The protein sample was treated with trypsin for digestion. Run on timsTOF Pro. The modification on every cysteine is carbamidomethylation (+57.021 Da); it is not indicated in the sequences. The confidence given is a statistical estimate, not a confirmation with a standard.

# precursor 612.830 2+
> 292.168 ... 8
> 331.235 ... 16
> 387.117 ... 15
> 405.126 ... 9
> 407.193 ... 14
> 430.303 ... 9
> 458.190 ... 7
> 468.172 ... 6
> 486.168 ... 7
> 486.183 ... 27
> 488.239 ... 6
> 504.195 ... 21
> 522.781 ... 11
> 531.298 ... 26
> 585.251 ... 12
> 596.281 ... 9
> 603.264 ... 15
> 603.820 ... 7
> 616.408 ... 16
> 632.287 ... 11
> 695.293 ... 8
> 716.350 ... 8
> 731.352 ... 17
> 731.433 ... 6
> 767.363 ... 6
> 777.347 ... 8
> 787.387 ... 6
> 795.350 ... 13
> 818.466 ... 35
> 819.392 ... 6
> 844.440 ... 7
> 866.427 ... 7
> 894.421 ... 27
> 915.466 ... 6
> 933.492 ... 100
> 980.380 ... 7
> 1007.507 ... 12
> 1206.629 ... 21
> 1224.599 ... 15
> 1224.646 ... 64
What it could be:
- YKDSDSVVIAK (99%)
Mods: none | Chemical formula: C54H89N13O19 | Explained intensity: 62% | Bonds covered: 8 of 10 | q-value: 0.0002 | Neutral mass: 1223.645 Da
Labelled peaks: 292.17 -> b2+; 331.24 -> y3+; 405.13 -> internal DSDS; 407.19 -> b3+; 430.30 -> y4+; 522.78 -> y10-NH3++; 531.30 -> y10++; 603.82 -> parent-H2O++; 616.41 -> y6+; 731.43 -> y7+; 767.36 -> a7+; 777.35 -> b7-H2O+; 795.35 -> b7+; 818.47 -> y8+; 866.43 -> a8+; 894.42 -> b8+; 933.49 -> y9+; 1007.51 -> b9+; 1224.65 -> parent+